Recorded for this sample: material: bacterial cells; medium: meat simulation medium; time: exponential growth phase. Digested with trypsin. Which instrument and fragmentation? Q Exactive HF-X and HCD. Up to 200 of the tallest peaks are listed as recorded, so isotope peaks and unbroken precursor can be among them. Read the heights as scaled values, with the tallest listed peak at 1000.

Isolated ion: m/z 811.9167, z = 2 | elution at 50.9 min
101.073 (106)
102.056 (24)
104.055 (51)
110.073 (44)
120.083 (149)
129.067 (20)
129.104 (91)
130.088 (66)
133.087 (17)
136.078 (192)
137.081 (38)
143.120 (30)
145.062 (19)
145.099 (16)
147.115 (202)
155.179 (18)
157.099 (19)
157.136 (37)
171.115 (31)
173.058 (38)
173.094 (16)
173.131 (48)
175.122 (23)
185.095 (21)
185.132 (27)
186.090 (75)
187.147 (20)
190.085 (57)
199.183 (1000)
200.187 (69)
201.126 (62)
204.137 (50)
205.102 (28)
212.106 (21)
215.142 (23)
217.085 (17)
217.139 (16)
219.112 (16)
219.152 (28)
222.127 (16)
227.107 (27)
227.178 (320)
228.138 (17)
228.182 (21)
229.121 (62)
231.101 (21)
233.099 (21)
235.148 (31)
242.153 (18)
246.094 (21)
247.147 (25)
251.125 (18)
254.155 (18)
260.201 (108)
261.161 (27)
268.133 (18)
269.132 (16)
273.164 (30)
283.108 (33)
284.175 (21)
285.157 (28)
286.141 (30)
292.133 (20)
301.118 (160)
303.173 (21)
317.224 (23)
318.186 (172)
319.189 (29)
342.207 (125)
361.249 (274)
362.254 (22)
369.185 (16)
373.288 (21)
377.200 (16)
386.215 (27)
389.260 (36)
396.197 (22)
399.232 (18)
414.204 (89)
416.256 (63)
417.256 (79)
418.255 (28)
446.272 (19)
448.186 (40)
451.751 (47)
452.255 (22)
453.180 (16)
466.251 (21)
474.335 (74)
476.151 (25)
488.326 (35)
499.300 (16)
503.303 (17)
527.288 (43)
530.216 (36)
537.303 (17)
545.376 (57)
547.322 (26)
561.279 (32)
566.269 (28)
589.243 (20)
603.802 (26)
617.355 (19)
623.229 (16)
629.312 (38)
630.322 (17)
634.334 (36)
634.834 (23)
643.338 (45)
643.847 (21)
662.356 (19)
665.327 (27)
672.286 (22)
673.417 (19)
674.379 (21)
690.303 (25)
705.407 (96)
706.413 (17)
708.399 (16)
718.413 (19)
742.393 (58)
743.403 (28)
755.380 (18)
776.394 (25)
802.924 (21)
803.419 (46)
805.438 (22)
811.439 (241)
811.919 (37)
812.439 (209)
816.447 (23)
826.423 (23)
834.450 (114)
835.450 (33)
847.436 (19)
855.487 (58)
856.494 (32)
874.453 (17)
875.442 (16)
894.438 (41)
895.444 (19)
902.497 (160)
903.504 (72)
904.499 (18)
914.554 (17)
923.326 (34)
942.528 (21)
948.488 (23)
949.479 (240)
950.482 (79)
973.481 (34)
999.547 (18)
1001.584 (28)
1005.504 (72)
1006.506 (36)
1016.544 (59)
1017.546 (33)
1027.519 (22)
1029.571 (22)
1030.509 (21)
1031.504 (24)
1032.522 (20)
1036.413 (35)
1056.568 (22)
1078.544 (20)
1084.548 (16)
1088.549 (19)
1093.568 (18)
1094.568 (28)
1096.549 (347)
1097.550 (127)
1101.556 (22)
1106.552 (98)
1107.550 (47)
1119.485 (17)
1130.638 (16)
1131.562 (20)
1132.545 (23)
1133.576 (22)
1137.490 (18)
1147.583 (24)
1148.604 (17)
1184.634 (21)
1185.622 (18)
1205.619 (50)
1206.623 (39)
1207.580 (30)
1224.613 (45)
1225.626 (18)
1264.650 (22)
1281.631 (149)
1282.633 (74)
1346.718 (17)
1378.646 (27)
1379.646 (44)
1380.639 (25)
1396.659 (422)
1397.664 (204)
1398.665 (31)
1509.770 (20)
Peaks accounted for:
y1 +K: 147.115
y2 +L: 260.201
y3 +T: 361.249
y4 +I: 474.335
y5 +A: 545.376
y6 +C[+57.0215]: 705.407
y7 +E: 834.450
y8 +D: 949.479
y9 +F: 1096.549
y10 +Q: 1224.613
y11 +G: 1281.631
y12 +D: 1396.659
y13²⁺ +I: 755.380
b2 +II: 227.178
b3 +D: 342.207
b4 +G: 399.232
b5 +Q: 527.288
y1-H2O: 129.104
y1-NH3: 130.088
y7-H2O: 816.447
y9-H2O: 1078.544
y10-NH3: 1207.580
y10-H2O²⁺: 603.802
y12-H2O: 1378.646
y12-NH3: 1379.646
a2: 199.183
precursor²⁺: 811.919
int DG-CO: 145.062
int AI-CO: 157.136
int DG: 173.058
int AI: 185.132
int GQ: 186.090
int IT-CO: 187.147
int ID-CO: 201.126
int IT: 215.142
int ID: 229.121
int IDG: 286.141
int DGQ: 301.118
int IDGQ: 414.204
int DGQF: 448.186
int DEC[+57.0215]A: 476.151
immonium Q: 101.073
immonium E: 102.056
immonium F: 120.083
a2 13C: 200.187
b2 13C: 228.182
y3 13C: 362.254
y6 13C: 706.413
y7 13C: 835.450
y8 13C: 950.482
y9 13C: 1097.550
y10 13C: 1225.626
y11 13C: 1282.633
y12-NH3 13C: 1380.639
y12 13C: 1397.664
y12 13C2: 1398.665
Matches:
1) IIDGQFDEC[+57.0215]AITLK: 0.99
Modifications: carbamidomethylation on C9
Elemental formula: C71H115N17O24S
Calculated monoisotopic mass: 1621.8022 Da
Error: +10.3 ppm
Cleavages seen: 13 of 13
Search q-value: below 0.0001
Organism: Carnobacterium divergens
Neutral mass: 1621.819 Da